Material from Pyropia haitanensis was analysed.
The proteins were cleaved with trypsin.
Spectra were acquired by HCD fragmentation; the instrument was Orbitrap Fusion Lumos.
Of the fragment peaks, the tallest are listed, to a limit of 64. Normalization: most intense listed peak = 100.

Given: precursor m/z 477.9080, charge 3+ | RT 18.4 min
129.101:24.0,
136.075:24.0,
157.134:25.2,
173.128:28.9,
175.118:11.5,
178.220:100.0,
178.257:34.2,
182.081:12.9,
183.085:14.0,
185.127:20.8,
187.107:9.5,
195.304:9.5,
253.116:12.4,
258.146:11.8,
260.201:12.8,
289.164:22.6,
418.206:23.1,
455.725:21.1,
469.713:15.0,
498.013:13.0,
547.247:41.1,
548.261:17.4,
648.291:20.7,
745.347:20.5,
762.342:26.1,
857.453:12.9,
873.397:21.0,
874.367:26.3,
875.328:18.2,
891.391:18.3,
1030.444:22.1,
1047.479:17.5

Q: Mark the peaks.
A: 157.134: a2; 175.118: y1; 185.127: b2; 258.146: internal SIG; 289.164: y2; 418.206: y3; 547.247: y4; 648.291: y5; 762.342: y6; 874.367: y7-NH3; 891.391: y7; 1030.444: y9-NH3; 1047.479: y9

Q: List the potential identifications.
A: LASIGVENTEENR
Match probability: 99%

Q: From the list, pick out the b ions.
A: b2.

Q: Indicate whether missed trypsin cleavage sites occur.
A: Count: 0.

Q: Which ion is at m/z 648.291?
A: The peak at m/z 648.291 is y5: the last 5 residues (TEENR), charge 1+.